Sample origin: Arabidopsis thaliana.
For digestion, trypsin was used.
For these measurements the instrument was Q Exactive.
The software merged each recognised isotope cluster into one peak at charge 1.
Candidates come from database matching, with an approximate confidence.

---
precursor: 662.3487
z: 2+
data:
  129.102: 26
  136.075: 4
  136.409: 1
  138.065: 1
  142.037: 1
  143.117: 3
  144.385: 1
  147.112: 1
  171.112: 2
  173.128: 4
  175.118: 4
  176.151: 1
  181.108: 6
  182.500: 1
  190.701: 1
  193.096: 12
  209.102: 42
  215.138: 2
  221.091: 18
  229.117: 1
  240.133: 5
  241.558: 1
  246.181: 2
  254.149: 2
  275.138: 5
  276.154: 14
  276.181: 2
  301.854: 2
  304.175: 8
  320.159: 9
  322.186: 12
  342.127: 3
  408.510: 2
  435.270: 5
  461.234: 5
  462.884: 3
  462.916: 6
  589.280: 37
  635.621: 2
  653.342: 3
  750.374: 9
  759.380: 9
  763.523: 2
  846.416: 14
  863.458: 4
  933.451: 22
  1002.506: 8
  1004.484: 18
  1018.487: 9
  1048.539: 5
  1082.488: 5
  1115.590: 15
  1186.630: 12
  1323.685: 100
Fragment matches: 276.154 = y2 +KE, 461.234 = y4 +GQ, 1002.506 = y9, 1115.590 = y10 +I, 1186.630 = y11 +A, 209.102 = b2 +HA, 322.186 = b3 +I, 435.270 = b4 +L, 750.374 = b7 +EGE, 863.458 = b8 +I, 1048.539 = b10 +GQ, 304.175 = b3-H2O, 181.108 = a2, 653.342 = precursor-H2O^2, 1323.685 = precursor
Candidate: HAILEGEIGQKE - secure, 99%
Theoretical neutral mass: 1322.6830 Da; Precursor mass error: -0.1 ppm; Share of listed intensity explained: 51%; Bonds covered: 7 of 11; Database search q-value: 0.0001; Observed mass: 1322.683 Da